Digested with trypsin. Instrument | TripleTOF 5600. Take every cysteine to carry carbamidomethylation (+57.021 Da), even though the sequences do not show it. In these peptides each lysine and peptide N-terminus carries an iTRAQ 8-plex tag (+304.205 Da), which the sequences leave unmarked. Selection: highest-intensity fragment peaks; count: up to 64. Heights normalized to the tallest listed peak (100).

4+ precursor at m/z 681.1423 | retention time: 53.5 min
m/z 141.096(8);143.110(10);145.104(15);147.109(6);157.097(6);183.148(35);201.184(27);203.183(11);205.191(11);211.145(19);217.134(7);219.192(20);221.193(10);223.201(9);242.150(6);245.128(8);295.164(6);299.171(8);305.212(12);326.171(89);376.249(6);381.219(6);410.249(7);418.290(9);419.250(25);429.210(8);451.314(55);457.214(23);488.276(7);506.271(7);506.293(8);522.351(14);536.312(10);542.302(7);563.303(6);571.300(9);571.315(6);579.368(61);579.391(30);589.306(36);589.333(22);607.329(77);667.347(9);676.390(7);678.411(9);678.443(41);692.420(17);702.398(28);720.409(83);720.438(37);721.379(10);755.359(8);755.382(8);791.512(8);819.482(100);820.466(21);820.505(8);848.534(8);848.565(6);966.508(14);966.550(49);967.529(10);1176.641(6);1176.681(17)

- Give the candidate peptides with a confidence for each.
  NSTIVFPLPIDMLQGIVGAK
Est. probability: 90%
Other possibilities: none

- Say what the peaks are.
  - 451.314: y1
- 522.351: y2
- 579.368: y3
- 678.443: y4
- 791.512: y5
- 848.534: y6
- 419.250: b1
- 506.293: b2
- 607.329: b3
- 720.409: b4
- 819.482: b5
- 966.550: b6
- 1176.681: b8
- 488.276: b2-H2O
- 589.333: b3-H2O
- 702.398: b4-H2O
- 692.420: a4
- 157.097: int. VG
- 217.134: int. FP-CO
- 242.150: int. LQ
- 245.128: int. FP
- 299.171: int. LQG
- 667.347: int. PLPIDM
- 305.212: intact tag

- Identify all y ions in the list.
  y1, y2, y3, y4, y5 and y6.